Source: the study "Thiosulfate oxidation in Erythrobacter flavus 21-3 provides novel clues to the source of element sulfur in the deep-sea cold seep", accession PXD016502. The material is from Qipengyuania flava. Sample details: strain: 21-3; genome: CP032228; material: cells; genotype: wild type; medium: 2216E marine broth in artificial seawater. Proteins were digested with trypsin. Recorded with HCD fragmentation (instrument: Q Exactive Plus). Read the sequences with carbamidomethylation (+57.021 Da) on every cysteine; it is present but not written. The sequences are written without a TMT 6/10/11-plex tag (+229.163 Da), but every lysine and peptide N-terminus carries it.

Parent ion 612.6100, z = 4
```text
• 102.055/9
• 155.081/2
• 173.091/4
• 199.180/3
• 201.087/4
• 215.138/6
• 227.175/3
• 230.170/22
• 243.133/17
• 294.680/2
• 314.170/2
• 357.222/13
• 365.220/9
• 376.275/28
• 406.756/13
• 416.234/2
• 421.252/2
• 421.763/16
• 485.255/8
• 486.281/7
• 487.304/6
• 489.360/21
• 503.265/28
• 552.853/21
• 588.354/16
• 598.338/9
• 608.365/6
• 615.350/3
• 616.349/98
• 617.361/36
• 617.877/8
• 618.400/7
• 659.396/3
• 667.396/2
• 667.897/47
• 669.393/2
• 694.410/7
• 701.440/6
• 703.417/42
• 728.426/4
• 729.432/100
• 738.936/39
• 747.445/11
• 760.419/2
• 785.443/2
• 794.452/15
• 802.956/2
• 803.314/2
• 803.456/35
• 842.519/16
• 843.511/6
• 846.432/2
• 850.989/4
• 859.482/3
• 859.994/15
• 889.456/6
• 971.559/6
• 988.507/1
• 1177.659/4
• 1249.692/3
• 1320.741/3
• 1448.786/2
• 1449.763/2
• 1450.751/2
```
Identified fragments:
mz,ion
376.28,y1 +K
489.36,y2 +I
618.40,y3 +E
747.45,y4 +E
552.85,y5++ +K
667.90,y7++ +TE
703.42,y8++ +A
738.94,y9++ +A
803.46,y10++ +E
859.99,y11++ +I
416.23,b2 +DA
503.27,b3 +S
616.35,b4 +L
729.43,b5 +I
842.52,b6 +I
971.56,b7 +E
850.99,b12++
365.22,y4-H2O++
694.41,y8-H2O++
794.45,y10-H2O++
485.26,b3-H2O
598.34,b4-H2O
588.35,a4
701.44,a5
155.08,internal-AT-H2O
173.09,internal-AT
199.18,internal-LI-CO
201.09,internal-EA
215.14,internal-IE-CO
227.18,internal-LI
243.13,internal-IE
314.17,internal-IEA
487.30,internal-EK
102.06,E immonium
230.17,cleaved tag
Proposed peptide: DASLIIEAATEKEEIK
Estimated confidence: 0.99
Precursor error: -1.2 ppm
Bonds covered: 13 of 15
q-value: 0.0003
Neutral mass: 2446.411 Da